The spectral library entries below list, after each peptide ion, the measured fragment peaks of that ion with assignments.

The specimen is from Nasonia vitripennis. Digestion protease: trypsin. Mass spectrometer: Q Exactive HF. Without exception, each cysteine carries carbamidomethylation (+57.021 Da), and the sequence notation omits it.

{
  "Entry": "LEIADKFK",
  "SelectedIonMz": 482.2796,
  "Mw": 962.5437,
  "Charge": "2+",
  "peaks": [[70.066, 0.04], [84.081, 0.08, "imm(K-NH3)"], [86.097, 1.00, "imm(L/I)"], [87.056, 0.03], [102.055, 0.06, "imm(E)"], [120.081, 0.04, "imm(F)"], [129.102, 0.23, "y1-H2O"], [130.086, 0.05, "y1-NH3"], [136.076, 0.06], [143.082, 0.03], [147.113, 0.10, "y1"], [171.076, 0.03], [188.103, 0.04], [197.129, 0.05], [199.180, 0.12], [200.139, 0.10], [215.139, 0.59, "a2"], [216.097, 0.06], [227.175, 0.05], [228.134, 0.03], [243.134, 0.61, "b2"], [244.129, 0.10, "DK internal"], [272.171, 0.07], [294.180, 0.07, "y2"], [361.215, 0.06, "y6++"], [368.678, 0.04], [409.228, 0.03, "b7++"], [416.731, 0.06, "y7-H2O++"], [422.274, 0.11, "y3"], [428.249, 0.05, "IADK internal"], [462.235, 0.04, "ADKF internal"], [527.354, 0.09], [537.305, 0.08, "y4"], [575.319, 0.07], [608.339, 0.30, "y5"], [619.365, 0.07], [721.423, 0.43, "y6"], [736.348, 0.06], [747.439, 0.05], [850.461, 0.09, "y7"]]
}
Match confidence: 99%

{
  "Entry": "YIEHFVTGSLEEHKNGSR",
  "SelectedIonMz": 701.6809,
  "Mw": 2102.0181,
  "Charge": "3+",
  "peaks": [[175.119, 0.13, "y1"], [221.103, 0.10], [249.099, 0.21, "EH-H2O internal"], [249.160, 0.81, "a2"], [267.109, 0.34, "EH internal"], [277.155, 0.29, "b2"], [285.134, 0.14, "HF internal"], [319.171, 0.10, "y3"], [349.689, 0.43, "y6++"], [405.203, 0.13, "y7-H2O++"], [414.172, 0.11], [433.215, 0.41, "y4"], [515.261, 0.17, "a4"], [543.258, 0.29, "b4"], [561.309, 0.43, "y5"], [566.615, 0.32, "y15+++"], [603.625, 0.21], [607.296, 0.26, "y11++"], [609.631, 0.20, "y16+++"], [657.825, 0.56, "y12++"], [662.326, 0.14, "a5"], [690.324, 0.35, "b5"], [695.678, 0.15, "p-H2O+++"], [696.003, 0.22, "p-NH3+++"], [698.365, 0.44, "y6"], [707.358, 0.66, "y13++"], [771.873, 0.12, "b13++"], [772.377, 0.14, "y14-NH3++"], [780.891, 1.00, "y14++"], [789.391, 0.22, "b6"], [827.411, 0.24, "y7"], [849.422, 0.43, "y15++"], [913.943, 0.45, "y16++"], [956.454, 0.25, "y8"], [1034.486, 0.11, "b9"], [1129.549, 0.10], [1213.585, 0.12, "y11"], [1214.600, 0.13], [1314.634, 0.18, "y12"], [1405.657, 0.12, "b12"]]
}
Match confidence: 99%

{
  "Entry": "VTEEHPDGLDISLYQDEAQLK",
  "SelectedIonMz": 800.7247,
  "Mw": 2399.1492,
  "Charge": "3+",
  "peaks": [[173.128, 0.19, "a2"], [201.123, 0.23, "b2"], [249.159, 0.10], [260.197, 0.14, "y2"], [261.156, 0.27], [292.129, 0.13, "YQ internal"], [374.241, 0.18], [459.291, 0.17, "y4"], [473.309, 0.12], [497.751, 0.10, "y8++"], [547.244, 0.12, "b10++"], [588.337, 0.16, "y5"], [596.267, 0.16, "b5"], [628.341, 0.10], [638.295, 0.16, "b12-H2O++"], [683.444, 0.76], [703.362, 0.55, "y6"], [746.404, 0.15], [796.532, 0.18], [813.404, 0.10, "y7-H2O"], [814.395, 0.33, "y7-NH3"], [831.421, 0.56, "y7"], [920.341, 0.12], [925.575, 0.21], [978.456, 0.20, "b9"], [994.482, 1.00, "y8"], [1054.615, 0.22], [1075.457, 0.11, "b10-H2O"], [1093.479, 0.76, "b10"], [1107.563, 0.23, "y9"], [1176.516, 0.11], [1194.597, 0.26, "y10"], [1199.651, 0.10], [1206.565, 0.23, "b11"], [1214.645, 0.29], [1275.585, 0.50, "b12-H2O"], [1293.598, 0.24, "b12"], [1388.674, 0.14, "b13-H2O"], [1400.707, 0.10], [1406.674, 0.19, "b13"]]
}
Match confidence: 99%

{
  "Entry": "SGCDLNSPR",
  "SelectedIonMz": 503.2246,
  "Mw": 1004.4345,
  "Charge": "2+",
  "peaks": [[70.065, 0.16, "imm(P)"], [72.081, 0.21], [84.081, 0.31], [86.097, 0.32, "imm(L/I)"], [110.071, 0.11], [117.066, 0.12, "a2"], [120.081, 0.22], [129.102, 1.00], [130.086, 0.10], [133.043, 0.48, "imm(C(cam))"], [143.118, 0.10], [145.060, 0.14, "b2"], [147.112, 0.14], [157.133, 0.16], [162.087, 0.11], [167.055, 0.32], [175.119, 0.23, "y1"], [203.066, 0.25], [239.094, 0.10], [272.172, 0.21, "y2"], [274.103, 0.37], [276.063, 0.11], [299.061, 0.74], [305.090, 0.13, "b3"], [344.976, 0.16], [359.026, 0.09], [359.203, 0.23, "y3"], [401.249, 0.09], [401.750, 0.10], [410.217, 0.11], [415.036, 0.27], [420.115, 0.10, "b4"], [473.247, 0.44, "y4"], [586.329, 0.28, "y5"], [631.388, 0.42], [691.334, 0.10], [701.355, 0.51, "y6"], [730.449, 0.09], [774.452, 0.17], [861.385, 0.09, "y7"]]
}
Match confidence: 99%

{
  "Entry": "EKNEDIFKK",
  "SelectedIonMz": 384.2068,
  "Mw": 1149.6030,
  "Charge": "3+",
  "peaks": [[84.045, 0.16, "imm(E-H2O)"], [84.081, 0.57, "imm(K-NH3)"], [86.097, 0.79, "imm(L/I)"], [87.056, 0.11, "imm(N)"], [88.040, 0.15, "imm(D)"], [102.055, 0.13, "a1"], [110.072, 0.11], [120.081, 0.33, "imm(F)"], [129.102, 1.00, "y1-H2O"], [130.086, 0.27, "y1-NH3"], [133.061, 0.15], [136.076, 0.15], [147.113, 0.40, "y1"], [169.097, 0.11], [175.119, 0.11], [203.103, 0.40], [212.011, 0.11], [231.097, 0.15], [240.134, 0.11, "b2-H2O"], [268.183, 0.09, "y4++"], [270.145, 0.30], [275.207, 0.13, "y2"], [276.169, 0.18], [292.139, 0.27], [302.505, 0.08], [352.215, 0.08], [365.173, 0.11, "b6++"], [367.199, 0.08], [375.235, 0.15], [378.204, 0.11, "p-H2O+++"], [422.276, 0.30, "y3"], [439.237, 0.09], [448.243, 0.33], [507.289, 0.08], [538.297, 0.70], [598.242, 0.14, "b5-H2O"], [604.345, 0.22], [636.846, 0.10], [650.848, 0.14], [667.340, 0.09]]
}
Match confidence: 98%